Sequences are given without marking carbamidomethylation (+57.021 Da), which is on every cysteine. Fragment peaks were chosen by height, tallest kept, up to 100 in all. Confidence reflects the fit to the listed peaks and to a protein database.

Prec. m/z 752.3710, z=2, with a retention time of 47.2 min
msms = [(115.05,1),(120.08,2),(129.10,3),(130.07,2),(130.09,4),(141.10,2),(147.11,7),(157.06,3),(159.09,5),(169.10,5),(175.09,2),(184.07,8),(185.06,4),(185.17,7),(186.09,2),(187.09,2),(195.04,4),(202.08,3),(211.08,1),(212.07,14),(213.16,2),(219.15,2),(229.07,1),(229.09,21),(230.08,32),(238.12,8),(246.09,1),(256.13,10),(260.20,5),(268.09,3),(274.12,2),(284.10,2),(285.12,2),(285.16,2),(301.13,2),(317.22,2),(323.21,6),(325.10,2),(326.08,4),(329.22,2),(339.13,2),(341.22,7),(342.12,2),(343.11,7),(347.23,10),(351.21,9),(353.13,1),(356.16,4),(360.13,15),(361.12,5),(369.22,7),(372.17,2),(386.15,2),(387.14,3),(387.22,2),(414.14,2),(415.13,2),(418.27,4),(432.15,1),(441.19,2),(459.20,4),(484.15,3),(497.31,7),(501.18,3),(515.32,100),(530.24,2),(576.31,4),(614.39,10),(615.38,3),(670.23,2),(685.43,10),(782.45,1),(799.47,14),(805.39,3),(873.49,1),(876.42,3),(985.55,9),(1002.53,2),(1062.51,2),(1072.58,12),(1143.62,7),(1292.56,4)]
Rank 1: NN[Deamidated]MASWNAVPASIK
Match confidence: 60%
Next best: N[Deamidated]NMASWNAVPASIK (confidence 25%); NNMASWNAVPASIK picked at isotope +1 (confidence 15%)
Protein: Transmembrane protease serine 11B (TMPRSS11B, Q86T26) | Species: Homo sapiens
Peaks accounted for, assuming the first:
129.10 y(1)-H2O
130.09 y(1)-NH3
141.10 internal PA-CO
147.11 y(1)
159.09 immonium W
169.10 internal PA
186.09 internal NA
202.08 a(2)
212.07 b(2)-H2O
230.08 b(2)
238.12 internal PAS-H2O
256.13 internal PAS
260.20 y(2)
274.12 internal SW
285.16 internal NAV
301.13 internal WN
329.22 y(3)-H2O
343.11 b(3)-H2O
347.23 y(3)
361.12 b(3)
369.22 internal PASI
372.17 internal WNA
414.14 b(4)-H2O
415.13 b(4)-NH3
418.27 y(4)
459.20 internal ASWN
497.31 y(5)-H2O
501.18 b(5)-H2O
515.32 y(5)
614.39 y(6)
685.43 y(7)
782.45 y(8)-NH3
799.47 y(8)
985.55 y(9)
1072.58 y(10)
1143.62 y(11)

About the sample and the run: The sample analysed here came from Homo sapiens. Proteolytic enzyme: trypsin. Acquired with HCD fragmentation.